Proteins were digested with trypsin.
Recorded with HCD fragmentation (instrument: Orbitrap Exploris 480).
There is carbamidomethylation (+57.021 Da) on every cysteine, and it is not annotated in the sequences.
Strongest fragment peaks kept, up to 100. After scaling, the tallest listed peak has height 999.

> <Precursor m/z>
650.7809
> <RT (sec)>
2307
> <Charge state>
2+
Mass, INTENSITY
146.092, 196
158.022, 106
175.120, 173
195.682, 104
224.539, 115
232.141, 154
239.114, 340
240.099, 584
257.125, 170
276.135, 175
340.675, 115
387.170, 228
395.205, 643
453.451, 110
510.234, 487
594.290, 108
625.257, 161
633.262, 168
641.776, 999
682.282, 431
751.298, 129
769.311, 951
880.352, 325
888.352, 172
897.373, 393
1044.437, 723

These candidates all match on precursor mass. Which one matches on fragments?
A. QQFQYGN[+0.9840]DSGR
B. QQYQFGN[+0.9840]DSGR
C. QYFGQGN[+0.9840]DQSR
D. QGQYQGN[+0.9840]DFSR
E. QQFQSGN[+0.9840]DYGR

Answer: E

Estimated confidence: firm, 99%
Ion assignments:
m/z 175.120: y1+
m/z 232.141: y2+
m/z 395.205: y3+
m/z 510.234: y4+
m/z 625.257: y5+
m/z 682.282: y6+
m/z 769.311: y7+
m/z 897.373: y8+
m/z 1044.437: y9+
m/z 257.125: b2+
m/z 751.298: y7-H2O+
m/z 880.352: y8-NH3+
m/z 239.114: b2-H2O+
m/z 240.099: b2-NH3+
m/z 387.170: b3-NH3+
m/z 888.352: b8-H2O+
m/z 641.776: p-H2O++
m/z 276.135: int QF